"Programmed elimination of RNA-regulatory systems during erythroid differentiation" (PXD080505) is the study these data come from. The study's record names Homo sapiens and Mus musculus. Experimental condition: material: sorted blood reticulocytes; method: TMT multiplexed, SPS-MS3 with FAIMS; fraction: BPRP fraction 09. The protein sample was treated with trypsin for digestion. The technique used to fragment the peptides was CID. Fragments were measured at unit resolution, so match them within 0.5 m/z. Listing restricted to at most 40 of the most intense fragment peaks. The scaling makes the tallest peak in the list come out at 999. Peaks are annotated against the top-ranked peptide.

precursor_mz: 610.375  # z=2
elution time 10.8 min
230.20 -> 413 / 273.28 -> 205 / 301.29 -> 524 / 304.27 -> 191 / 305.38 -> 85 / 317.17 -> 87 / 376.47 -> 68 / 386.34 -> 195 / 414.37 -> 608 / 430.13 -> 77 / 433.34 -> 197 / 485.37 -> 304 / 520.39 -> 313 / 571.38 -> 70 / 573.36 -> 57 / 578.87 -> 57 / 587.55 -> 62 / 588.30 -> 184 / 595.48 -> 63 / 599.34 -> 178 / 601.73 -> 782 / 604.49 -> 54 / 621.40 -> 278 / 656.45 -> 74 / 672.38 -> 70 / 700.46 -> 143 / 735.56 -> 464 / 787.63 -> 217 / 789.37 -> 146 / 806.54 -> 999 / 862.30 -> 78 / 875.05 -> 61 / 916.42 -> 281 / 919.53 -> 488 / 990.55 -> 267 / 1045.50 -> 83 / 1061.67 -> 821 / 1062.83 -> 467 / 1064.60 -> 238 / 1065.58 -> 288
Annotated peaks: y1 +K[+229.1629] 376.47; y2 +G 433.34; y3 +S 520.39; y4 +T 621.40; y5 +N 735.56; y6 +A 806.54; y7 +I 919.53; b1 +[+229.1629]-A 301.29; b2 +I 414.37; b3 +A 485.37; b4 +N 599.34; b5 +T 700.46; b6 +S 787.63; y4-NH3 604.49; a1 273.28; a2 386.34; a4 571.38; a5 672.38; parent-H2O++ 601.73
Best hit: [+229.1629]-AIANTSGK[+229.1629]
Reliability: near certain
Mods: a TMT 6/10/11-plex tag on the N-terminus and a TMT 6/10/11-plex tag on K8
Formula: C47[13C]8H96N12[15N]2O16
Explained intensity: 60%
Precursor neutral mass: 1218.735 Da